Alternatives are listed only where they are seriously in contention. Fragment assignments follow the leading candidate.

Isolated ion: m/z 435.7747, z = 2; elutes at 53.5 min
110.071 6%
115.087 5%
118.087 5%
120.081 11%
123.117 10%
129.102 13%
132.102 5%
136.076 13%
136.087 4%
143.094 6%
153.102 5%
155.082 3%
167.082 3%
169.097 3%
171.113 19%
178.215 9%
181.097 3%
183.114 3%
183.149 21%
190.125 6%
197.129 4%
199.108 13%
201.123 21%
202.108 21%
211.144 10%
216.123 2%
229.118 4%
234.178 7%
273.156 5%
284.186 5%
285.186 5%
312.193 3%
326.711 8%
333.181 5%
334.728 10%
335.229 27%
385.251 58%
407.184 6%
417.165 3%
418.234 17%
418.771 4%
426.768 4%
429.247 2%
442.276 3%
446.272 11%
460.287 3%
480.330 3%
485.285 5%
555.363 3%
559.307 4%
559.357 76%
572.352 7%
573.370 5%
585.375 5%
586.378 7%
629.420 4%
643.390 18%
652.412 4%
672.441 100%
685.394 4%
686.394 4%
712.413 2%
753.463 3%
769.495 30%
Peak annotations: {"y1": 118.087, "a2": 171.113, "b2-H2O": 181.097, "internal PL-CO": 183.149, "b2": 199.108, "y2-H2O": 201.123, "internal PL": 211.144, "b3": 312.193, "b6++": 326.711, "y7++": 385.251, "prec-H2O++": 426.768, "y4-NH3": 429.247, "internal LRAT": 442.276, "y4": 446.272, "internal PLLR": 480.330, "y5": 559.357, "b6": 652.412, "y6": 672.441, "b7": 753.463, "y7": 769.495}
Proposed peptide: TPLLRATV (confidence 99%)
PTMs: none | Molecular formula: C39H71N11O11 | Calculated monoisotopic mass: 869.5335 Da | Error: +1.6 ppm | Matched intensity: 57% | Bonds covered: 6 of 7 | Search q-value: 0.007 | Protein match: Septin-9 (SEPTIN9, Q9UHD8) | Species: Homo sapiens | Precursor neutral mass: 869.535 Da

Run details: The origin of the sample is Homo sapiens. Digestion protocol: none (no protease). Mass spectrometer Orbitrap Fusion Lumos, fragmentation HCD.